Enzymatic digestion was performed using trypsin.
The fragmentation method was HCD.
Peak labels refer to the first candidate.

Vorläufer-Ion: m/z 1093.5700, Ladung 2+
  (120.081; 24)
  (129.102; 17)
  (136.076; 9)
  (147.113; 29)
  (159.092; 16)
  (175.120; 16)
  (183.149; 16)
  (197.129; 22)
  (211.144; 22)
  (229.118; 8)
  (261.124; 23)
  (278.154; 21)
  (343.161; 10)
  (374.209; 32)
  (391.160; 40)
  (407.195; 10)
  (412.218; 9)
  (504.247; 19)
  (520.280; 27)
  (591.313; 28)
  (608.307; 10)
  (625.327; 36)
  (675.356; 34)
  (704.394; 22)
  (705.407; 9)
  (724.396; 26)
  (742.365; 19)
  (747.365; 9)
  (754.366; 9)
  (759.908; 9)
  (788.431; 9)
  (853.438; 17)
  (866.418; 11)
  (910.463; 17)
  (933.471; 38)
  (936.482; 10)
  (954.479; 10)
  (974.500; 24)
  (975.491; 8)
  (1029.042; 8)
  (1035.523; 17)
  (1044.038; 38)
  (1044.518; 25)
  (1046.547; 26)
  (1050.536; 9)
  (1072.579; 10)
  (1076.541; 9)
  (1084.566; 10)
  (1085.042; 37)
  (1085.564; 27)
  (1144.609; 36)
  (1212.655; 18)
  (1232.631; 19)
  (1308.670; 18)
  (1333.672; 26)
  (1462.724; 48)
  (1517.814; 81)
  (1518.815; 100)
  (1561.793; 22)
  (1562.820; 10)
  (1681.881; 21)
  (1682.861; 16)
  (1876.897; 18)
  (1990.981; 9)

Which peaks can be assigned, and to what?
147.113 [y1 +K], 278.154 [y2 +M], 407.195 [y3 +E], 520.280 [y4 +L], 591.313 [y5 +A], 704.394 [y6 +L], 933.471 [y8 +ND], 1046.547 [y9 +L], 1232.631 [y10 +W], 1333.672 [y11 +T], 1462.724 [y12 +E], 1561.793 [y13 +V], 1876.897 [y16 +SNN], 1044.038 [y18 2+ +PL], 197.129 [b2 +VP], 625.327 [b6], 724.396 [b7 +V], 853.438 [b8 +E], 954.479 [b9 +T], 129.102 [y1-H2O], 261.124 [y2-NH3], 1035.523 [y18-NH3 2+], 608.307 [b6-NH3], 936.482 [b9-H2O], 1084.566 [parent-H2O 2+], 1085.042 [parent-NH3 2+], 183.149 [int PL-CO], 211.144 [int PL], 229.118 [int VE], 343.161 [int NVE], 412.218 [int PLSN], 159.092 [imm W]

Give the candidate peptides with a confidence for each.
VPLSNNVETWLNDLALEMK
Assignment confidence: fairly confident, 90%

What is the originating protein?
Cytoplasmic dynein 2 heavy chain 1 (DYNC2H1, Q8NCM8), residues 1490 to 1508.